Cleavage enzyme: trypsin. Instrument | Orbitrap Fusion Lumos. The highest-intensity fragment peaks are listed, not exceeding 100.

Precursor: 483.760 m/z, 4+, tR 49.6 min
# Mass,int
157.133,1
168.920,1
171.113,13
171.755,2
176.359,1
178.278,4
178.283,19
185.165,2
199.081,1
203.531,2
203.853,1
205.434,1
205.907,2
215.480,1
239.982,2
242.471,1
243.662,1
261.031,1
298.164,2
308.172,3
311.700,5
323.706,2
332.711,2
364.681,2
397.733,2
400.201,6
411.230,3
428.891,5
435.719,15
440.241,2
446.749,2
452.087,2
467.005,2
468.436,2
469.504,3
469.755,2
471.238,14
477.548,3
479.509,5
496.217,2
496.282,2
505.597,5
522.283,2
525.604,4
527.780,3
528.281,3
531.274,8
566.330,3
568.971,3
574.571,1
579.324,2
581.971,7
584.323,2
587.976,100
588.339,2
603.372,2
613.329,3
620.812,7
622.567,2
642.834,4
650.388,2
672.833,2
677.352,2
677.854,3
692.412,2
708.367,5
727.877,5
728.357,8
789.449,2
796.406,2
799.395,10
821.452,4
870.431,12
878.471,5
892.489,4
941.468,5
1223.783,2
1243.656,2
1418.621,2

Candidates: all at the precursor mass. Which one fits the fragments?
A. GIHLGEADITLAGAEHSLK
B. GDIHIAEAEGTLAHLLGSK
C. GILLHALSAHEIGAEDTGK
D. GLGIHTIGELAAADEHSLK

The peptide is GLGIHTIGELAAADEHSLK (D). Count of matched b and y ions: 5 for A, 0 for B, 2 for C and 22 for D.

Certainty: firm
Labelled peaks: 171.113 b2; 298.164 y5-H2O^2; 308.172 int(GIH); 364.681 y6^2; 400.201 y7^2; 435.719 y8^2; 469.504 y18^4; 469.755 y18^4 isotope; 471.238 y9^2; 496.282 b10^2; 527.780 y10^2; 528.281 y10^2 isotope; 531.274 y15^3; 568.971 y16^3; 579.324 b6; 587.976 y17^3; 613.329 y5; 620.812 y12^2; 677.352 y13^2; 677.854 y13^2 isotope; 692.412 b7; 727.877 y14^2; 728.357 y6; 796.406 y15^2; 799.395 y7; 870.431 y8; 878.471 b9; 941.468 y9